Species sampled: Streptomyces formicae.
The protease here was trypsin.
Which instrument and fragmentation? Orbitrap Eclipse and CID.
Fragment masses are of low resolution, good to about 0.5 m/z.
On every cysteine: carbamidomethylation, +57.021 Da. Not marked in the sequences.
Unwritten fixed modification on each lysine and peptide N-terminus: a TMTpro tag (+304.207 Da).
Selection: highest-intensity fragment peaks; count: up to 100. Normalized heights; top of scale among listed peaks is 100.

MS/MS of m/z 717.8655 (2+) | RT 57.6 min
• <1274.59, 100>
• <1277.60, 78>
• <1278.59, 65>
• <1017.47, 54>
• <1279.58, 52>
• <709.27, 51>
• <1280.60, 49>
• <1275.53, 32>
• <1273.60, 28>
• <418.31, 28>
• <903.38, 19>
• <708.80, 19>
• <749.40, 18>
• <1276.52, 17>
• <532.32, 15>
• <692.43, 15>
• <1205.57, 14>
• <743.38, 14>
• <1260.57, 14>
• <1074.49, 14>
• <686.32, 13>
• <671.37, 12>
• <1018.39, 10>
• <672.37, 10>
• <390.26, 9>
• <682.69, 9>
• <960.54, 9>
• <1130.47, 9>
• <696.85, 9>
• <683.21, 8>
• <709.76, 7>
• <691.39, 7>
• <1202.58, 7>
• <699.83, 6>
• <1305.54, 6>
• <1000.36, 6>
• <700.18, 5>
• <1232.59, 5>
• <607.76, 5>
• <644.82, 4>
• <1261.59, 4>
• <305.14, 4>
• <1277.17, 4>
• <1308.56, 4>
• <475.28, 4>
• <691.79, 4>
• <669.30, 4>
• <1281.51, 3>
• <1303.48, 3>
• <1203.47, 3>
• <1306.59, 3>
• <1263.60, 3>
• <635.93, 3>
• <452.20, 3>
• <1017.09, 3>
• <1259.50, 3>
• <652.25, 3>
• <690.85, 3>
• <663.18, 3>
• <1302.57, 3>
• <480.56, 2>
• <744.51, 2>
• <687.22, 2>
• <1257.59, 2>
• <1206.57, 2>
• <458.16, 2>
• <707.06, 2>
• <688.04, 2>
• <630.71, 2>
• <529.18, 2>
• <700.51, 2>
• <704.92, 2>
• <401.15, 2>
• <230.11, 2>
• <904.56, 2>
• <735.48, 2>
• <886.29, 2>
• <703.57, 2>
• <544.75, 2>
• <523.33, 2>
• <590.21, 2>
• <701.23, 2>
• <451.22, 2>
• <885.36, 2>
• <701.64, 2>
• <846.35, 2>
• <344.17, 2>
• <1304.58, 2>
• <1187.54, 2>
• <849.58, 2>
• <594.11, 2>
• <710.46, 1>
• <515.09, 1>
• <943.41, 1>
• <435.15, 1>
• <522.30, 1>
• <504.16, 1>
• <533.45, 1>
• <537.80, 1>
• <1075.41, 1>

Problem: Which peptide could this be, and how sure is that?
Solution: LNCGPGGGGWR [firm]

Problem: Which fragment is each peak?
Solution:
475.28: y4
686.32: y7
743.38: y8
903.38: y9
452.20: y9^2
1017.47: y10
692.43: b3
749.40: b4
960.54: b7
1074.49: b9
1260.57: b10
401.15: y3-NH3
458.16: y4-NH3
669.30: y7-NH3
390.26: a1
1232.59: a10
418.31: b1 or y3
532.32: b2 or y5
709.27: parent-H2O^2
687.22: y7 iso1
744.51: y8 iso1
904.56: y9 iso1
1018.39: y10 iso1
1075.41: b9 iso1
1261.59: b10 iso1